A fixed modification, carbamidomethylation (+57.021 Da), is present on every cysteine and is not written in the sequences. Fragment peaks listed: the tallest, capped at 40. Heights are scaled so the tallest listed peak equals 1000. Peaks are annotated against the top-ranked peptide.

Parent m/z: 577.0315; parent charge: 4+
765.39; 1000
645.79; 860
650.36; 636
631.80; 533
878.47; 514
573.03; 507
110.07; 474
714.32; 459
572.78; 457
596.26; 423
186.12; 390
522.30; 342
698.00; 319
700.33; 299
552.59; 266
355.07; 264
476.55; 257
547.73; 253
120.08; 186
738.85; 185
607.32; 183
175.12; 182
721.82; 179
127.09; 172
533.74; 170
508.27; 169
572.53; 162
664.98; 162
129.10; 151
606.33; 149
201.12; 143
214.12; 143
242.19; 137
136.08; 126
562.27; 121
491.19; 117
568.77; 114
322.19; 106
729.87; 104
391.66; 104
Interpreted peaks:
765.39 → y6+
650.36 → y5+
878.47 → y7+
573.03 → precursor-NH3++++ iso1
110.07 → imm(H)
714.32 → b13++
572.78 → precursor-NH3++++
186.12 → a2+
522.30 → y4+
698.00 → y18+++
120.08 → imm(F)
175.12 → y1+
508.27 → y8++
572.53 → precursor-H2O++++
664.98 → y17+++
606.33 → y10++
201.12 → internal-SI
214.12 → b2+
322.19 → y2+
Putative IDs:
1. NVVVACENGLPVHLDQSIFR and a calcium ion in place of two protons (+37.947 Da), position not fixed by the fragments: 0.90

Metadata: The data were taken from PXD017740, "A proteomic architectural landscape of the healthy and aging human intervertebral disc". Sample: Homo sapiens. The sample: material: intervertebral disc; extract: 4M guanidine hydrochloride extract, tryptic peptides; fraction: high pH reversed-phase fraction 2. The digesting enzyme was trypsin. Fragmentation by HCD; spectra measured on Orbitrap Fusion Lumos.